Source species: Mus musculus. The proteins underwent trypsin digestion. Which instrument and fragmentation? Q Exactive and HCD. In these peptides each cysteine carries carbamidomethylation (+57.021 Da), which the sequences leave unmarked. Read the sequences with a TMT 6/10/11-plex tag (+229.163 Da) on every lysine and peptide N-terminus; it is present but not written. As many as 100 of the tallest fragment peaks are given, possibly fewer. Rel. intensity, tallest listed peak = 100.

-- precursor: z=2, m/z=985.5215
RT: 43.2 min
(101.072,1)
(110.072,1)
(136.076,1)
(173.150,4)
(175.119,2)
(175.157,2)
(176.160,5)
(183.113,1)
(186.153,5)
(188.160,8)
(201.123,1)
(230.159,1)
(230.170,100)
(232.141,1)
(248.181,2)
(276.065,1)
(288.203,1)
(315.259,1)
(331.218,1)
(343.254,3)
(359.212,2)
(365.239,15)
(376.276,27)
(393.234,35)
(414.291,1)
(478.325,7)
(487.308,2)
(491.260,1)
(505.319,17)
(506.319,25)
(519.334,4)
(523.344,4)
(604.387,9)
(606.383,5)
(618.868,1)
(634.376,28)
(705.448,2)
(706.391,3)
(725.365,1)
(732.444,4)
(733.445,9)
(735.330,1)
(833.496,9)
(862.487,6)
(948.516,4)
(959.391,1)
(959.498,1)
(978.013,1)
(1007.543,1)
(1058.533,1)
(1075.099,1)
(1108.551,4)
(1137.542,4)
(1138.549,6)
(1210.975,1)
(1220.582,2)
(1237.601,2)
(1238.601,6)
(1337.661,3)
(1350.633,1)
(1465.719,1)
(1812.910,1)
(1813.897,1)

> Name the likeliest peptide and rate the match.
YLQVECDTQVEK (prob. 99%)

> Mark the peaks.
{"imm Q": 101.072, "imm Y": 136.076, "intact tag": 230.170, "int(CD)": 276.065, "a1": 365.239, "y1": 376.276, "b1": 393.234, "a2": 478.325, "y2-H2O": 487.308, "y2": 505.319, "b2": 506.319, "y3": 604.387, "a3": 606.383, "b3": 634.376, "a4": 705.448, "y4": 732.444, "b4": 733.445, "y5": 833.496, "b5": 862.487, "y6": 948.516, "y7": 1108.551, "b7": 1137.542, "b8-H2O": 1220.582, "y8": 1237.601, "b8": 1238.601, "b10": 1465.719}

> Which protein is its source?
Conserved oligomeric Golgi complex subunit 4 (Cog4, Q8R1U1), residues 305 to 316.

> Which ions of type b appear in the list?
b1, b2, b3, b4, b5, b7, b8 and b10.

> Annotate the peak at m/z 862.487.
m/z 862.487 corresponds to b5, i.e. the first 5 residues (YLQVE), charge 1+.